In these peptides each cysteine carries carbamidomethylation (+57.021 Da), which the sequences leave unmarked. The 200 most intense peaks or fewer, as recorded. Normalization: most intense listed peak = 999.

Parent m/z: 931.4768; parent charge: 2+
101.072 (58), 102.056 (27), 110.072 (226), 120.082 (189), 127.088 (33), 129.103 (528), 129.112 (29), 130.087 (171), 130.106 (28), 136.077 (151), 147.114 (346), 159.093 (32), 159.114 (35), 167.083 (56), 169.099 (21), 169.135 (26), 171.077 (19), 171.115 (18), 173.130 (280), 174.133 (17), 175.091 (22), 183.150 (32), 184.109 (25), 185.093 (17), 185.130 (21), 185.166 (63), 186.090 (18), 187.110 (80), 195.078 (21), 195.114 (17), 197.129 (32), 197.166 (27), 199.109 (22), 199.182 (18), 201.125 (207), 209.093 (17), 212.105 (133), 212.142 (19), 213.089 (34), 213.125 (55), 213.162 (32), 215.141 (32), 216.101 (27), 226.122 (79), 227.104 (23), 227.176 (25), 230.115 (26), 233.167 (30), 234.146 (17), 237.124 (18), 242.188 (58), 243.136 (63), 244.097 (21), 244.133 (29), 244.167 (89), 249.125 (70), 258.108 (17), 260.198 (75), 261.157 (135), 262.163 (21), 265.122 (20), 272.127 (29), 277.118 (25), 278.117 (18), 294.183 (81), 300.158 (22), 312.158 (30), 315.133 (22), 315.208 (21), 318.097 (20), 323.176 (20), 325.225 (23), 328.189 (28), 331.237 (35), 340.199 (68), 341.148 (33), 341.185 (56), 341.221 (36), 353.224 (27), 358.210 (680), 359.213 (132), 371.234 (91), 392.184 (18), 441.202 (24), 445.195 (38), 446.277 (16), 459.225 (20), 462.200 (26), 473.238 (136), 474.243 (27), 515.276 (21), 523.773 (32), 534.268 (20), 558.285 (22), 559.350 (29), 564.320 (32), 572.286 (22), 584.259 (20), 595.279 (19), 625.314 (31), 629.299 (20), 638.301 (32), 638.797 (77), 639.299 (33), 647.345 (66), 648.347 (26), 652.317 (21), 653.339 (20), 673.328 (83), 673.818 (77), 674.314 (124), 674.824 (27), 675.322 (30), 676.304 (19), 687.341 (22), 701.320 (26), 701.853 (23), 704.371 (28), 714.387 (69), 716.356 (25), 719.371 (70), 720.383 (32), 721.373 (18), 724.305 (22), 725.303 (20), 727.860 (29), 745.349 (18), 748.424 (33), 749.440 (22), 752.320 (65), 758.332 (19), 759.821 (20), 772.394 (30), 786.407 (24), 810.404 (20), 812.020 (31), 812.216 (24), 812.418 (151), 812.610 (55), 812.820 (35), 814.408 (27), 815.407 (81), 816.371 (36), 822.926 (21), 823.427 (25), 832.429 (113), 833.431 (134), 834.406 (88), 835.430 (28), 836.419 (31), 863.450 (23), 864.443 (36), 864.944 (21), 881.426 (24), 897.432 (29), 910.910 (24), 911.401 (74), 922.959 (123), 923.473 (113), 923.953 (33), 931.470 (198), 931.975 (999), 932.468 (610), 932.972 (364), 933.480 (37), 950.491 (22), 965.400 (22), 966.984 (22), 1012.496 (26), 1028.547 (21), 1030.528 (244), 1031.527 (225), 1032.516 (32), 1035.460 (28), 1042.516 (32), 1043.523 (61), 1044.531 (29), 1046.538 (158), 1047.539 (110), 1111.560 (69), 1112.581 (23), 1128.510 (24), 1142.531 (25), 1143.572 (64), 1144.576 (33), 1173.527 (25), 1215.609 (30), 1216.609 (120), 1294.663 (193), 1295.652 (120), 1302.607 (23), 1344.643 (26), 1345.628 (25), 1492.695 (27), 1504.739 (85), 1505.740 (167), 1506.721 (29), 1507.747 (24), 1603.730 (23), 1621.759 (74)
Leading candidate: KIEFEGQPVDFVDPNK
Reliability: 99%
PTMs: none
Molecular formula: C85H128N20O27
Calculated mass: 1860.9258 Da
Matched intensity: 33%
Source protein: Carbamoyl-phosphate synthase [ammonia], mitochondrial (CPS1, P31327)
Position in protein: 182-197
Observed mass: 1860.939 Da
Order not fixed by the main ion series: K1-I2, P8-V9, F11-V12
Fragment ions:
101.072 Imm-Q
102.056 Imm-E
120.082 Imm-F
129.103 y1-H2O+
130.087 y1-NH3+
130.106 y1-H2O+ 13C
147.114 y1+
242.188 b2+
244.133 y2-NH3+
261.157 y2+
262.163 y2+ 13C
312.158 internal PVD
315.133 internal EGQ
340.199 y3-H2O+
341.185 y3-NH3+
353.224 b3-H2O+
358.210 y3+
359.213 y3+ 13C
371.234 b3+
459.225 internal PVDF
462.200 internal FEGQ
473.238 y4+
474.243 y4+ 13C
572.286 b10++
647.345 b5+
648.347 b5+ 13C
673.328 internal PVDFVD
687.341 b6-NH3+
704.371 b6+
719.371 y6+
814.408 b7-H2O+
815.407 b7-NH3+
832.429 b7+
834.406 y7+
922.959 p-NH3++
1028.547 b9+
1030.528 y9+
1031.527 y9+ 13C
1143.572 b10+
1144.576 b10+ 13C
1215.609 y11+
1344.643 y12+
1504.739 b13+
1603.730 y14-NH3+

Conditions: Species: Homo sapiens. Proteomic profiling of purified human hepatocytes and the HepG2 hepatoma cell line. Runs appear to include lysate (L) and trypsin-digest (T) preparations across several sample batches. Sample details: method: Q Exactive, LC-MS/MS. Ions fragmented via HCD.